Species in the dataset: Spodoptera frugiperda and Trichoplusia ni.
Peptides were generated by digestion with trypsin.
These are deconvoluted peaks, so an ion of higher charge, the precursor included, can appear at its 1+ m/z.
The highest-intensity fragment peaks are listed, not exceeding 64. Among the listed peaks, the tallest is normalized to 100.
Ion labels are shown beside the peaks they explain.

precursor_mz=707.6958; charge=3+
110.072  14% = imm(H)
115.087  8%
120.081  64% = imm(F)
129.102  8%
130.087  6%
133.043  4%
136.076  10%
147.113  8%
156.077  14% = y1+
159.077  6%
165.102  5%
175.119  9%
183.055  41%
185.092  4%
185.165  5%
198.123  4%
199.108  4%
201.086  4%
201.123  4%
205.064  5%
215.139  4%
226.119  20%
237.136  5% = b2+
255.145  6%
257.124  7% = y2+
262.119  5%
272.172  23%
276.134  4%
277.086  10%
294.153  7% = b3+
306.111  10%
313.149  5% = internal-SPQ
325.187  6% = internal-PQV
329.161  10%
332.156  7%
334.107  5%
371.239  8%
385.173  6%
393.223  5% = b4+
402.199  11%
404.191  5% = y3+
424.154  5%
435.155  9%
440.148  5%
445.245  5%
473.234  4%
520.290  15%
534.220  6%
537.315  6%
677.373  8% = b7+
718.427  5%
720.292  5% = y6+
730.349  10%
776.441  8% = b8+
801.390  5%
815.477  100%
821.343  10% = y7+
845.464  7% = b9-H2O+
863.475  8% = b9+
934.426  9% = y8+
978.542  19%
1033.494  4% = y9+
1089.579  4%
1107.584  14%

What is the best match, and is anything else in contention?
VHGVLNGVSPQVITNSDFTH (confidence 99%)

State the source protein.
SFRICE_009682 (SFRICE_009682, A0A2H1WEE5, Spodoptera frugiperda), residues 214 to 233.

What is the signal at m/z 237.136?
The signal at m/z 237.136 is annotated b2+: the first 2 residues (VH), charge 1+.

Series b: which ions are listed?
b2, b3, b4, b7, b8 and b9.

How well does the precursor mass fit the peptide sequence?
The calculated m/z equals 707.6956; accordingly, the error equals +0.2 ppm.